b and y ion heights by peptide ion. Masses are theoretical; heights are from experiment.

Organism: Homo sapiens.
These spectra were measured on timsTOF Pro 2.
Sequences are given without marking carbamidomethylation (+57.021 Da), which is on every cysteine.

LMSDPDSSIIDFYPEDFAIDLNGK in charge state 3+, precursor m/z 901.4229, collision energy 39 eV
- 431.26(4773) y4
- 439.24(9165) y8++
- 447.19(2197) b4
- 544.24(7046) b5
- 546.29(4016) y5
- 561.28(682) y10++
- 609.80(9849) y11++
- 659.27(2500) b6
- 659.37(757) y6
- 691.34(4092) y12++
- 730.41(10000) y7
- 746.30(4546) b7
- 822.38(2500) y14++
- 833.33(1742) b8
- 877.48(3257) y8
- 946.42(1970) b9
- 992.50(4849) y9
- 1121.55(1439) y10
- 1128.54(8711) y20++
- 1174.53(1742) b11
- 1218.60(3333) y11
- 1321.60(4167) b12
- 1484.66(2197) b13

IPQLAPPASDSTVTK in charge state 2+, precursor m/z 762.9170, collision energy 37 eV
- 248.16(6748) y2
- 339.20(9873) b3
- 452.29(10000) b4
- 523.32(4375) b5
- 535.31(3000) y5
- 620.38(8252) b6
- 737.37(5376) y7
- 808.40(8252) y8
- 905.46(4500) y9
- 1002.51(7998) y10
- 1073.55(6250) y11
- 1186.63(5127) y12
- 1314.69(2876) y13

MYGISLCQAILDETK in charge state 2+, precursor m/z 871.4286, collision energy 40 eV
- 295.11(6616) b2
- 352.13(7998) b3
- 377.20(6387) y3
- 465.22(6846) b4
- 492.23(10000) y4
- 552.25(2769) b5
- 605.31(7998) y5
- 665.33(6768) b6
- 718.40(4077) y6
- 789.44(1538) y7
- 917.49(3538) y8
- 1024.46(6230) b9
- 1077.52(1384) y9
- 1137.54(3616) b10
- 1190.61(1538) y10
- 1250.63(4768) b11
- 1277.64(3000) y11
- 1390.72(2000) y12
- 1447.75(1615) y13

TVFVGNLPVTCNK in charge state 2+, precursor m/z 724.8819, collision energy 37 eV
- 348.19(10000) b3
- 421.19(1534) y3
- 447.26(3916) b4
- 504.28(1217) b5
- 522.23(1852) y4
- 621.30(1111) y5
- 718.36(7300) y6
- 731.41(3281) b7
- 831.44(476) y7
- 945.48(2380) y8
- 1002.50(5449) y9
- 1101.57(2856) y10
- 1248.64(1111) y11
- 1302.65(1958) b12

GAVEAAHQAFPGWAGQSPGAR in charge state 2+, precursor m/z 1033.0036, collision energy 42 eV
- 487.26(5161) y5
- 636.31(6611) b7
- 743.38(10000) y8
- 764.37(6611) b8
- 835.41(8228) b9
- 982.47(1774) b10
- 1083.53(9839) y11
- 1230.60(6450) y12